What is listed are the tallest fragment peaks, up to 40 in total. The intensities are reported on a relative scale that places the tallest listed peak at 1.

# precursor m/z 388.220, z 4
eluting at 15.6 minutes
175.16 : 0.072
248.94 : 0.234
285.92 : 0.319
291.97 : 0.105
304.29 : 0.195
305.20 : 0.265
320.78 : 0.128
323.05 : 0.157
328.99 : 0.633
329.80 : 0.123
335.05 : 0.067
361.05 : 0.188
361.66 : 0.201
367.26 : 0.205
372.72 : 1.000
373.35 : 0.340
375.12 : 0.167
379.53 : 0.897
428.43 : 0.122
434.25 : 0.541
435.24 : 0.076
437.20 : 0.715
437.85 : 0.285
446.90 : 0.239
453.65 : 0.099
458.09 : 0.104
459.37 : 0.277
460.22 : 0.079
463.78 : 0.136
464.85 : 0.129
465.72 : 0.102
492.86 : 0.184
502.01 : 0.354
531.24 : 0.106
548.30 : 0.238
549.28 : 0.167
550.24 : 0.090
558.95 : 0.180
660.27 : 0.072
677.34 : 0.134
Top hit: (+304.21)-ENEEHK(+304.21)R
Confidence in the match: firm
Alternatives: none close
Modified residues: a TMTpro tag on the N-terminus and a TMTpro tag on K6
Formula: C53[13C]14H110N16[15N]4O21
Monoisotopic mass: 1548.8505 Da
Explained intensity: 28%
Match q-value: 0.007
From protein: non-specific serine/threonine protein kinase (Tnik, A0A0G2K490)
Protein's organism: Rattus norvegicus
Fragment ions:
175.16 : 0.072 y1
248.94 : 0.234 none
285.92 : 0.319 none
291.97 : 0.105 none
304.29 : 0.195 y2²⁺
305.20 : 0.265 none
320.78 : 0.128 none
323.05 : 0.157 none
328.99 : 0.633 none
329.80 : 0.123 none
335.05 : 0.067 y5³⁺
361.05 : 0.188 none
361.66 : 0.201 none
367.26 : 0.205 none
372.72 : 1.000 none
373.35 : 0.340 none
375.12 : 0.167 none
379.53 : 0.897 none
428.43 : 0.122 none
434.25 : 0.541 b1
435.24 : 0.076 b1+i
437.20 : 0.715 y4²⁺
437.85 : 0.285 none
446.90 : 0.239 none
453.65 : 0.099 none
458.09 : 0.104 none
459.37 : 0.277 none
460.22 : 0.079 none
463.78 : 0.136 none
464.85 : 0.129 none
465.72 : 0.102 none
492.86 : 0.184 none
502.01 : 0.354 y5²⁺
531.24 : 0.106 b2-NH3
548.30 : 0.238 b2
549.28 : 0.167 none
550.24 : 0.090 none
558.95 : 0.180 y6²⁺
660.27 : 0.072 b3-NH3
677.34 : 0.134 b3

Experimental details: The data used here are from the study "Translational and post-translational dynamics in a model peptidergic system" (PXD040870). The sample is from Rattus norvegicus. Recorded for this sample: strain: Sprague Dawley; material: supraoptic nucleus (neuronal cell bodies); group: treatments mixed within TMT plex: control and 48 h water deprivation; fraction: 13. Digest: trypsin. MS instrument: Orbitrap Fusion Lumos | fragmentation: CID. The fragment scans are low resolution (about ±0.5 m/z).